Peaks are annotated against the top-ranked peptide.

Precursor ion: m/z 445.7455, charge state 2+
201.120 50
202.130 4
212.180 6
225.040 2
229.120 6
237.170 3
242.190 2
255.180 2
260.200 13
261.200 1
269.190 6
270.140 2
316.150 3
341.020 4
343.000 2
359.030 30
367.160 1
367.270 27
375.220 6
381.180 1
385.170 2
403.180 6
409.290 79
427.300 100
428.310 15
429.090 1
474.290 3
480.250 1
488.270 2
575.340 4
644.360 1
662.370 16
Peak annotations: y2 (260.200) | y3 (375.220) | y4 (474.290) | y5 (575.340) | y6 (662.370) | b2 (229.120) | b3 (316.150) | y6-18 (644.360) | a2 (201.120) | STVD internal (403.180)
Proposed sequence: DLSTVDLK
Assignment confidence: confident, 99%
Next best: n/a
Chemical formula: C38H67N9O15; Monoisotopic mass: 889.4757 Da; Mass error: +0.9 ppm; Intensity explained: 26%; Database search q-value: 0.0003; Taxon: Rattus norvegicus; Peptide ends: one end was not made by the enzyme; Stretches of unproven order: D1-L2, L7-K8

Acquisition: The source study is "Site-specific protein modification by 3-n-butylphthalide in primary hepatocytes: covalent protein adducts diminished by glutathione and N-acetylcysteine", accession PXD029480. The material is from Rattus norvegicus. Peptides were generated by digestion with trypsin. Spectra from Q Exactive HF-X.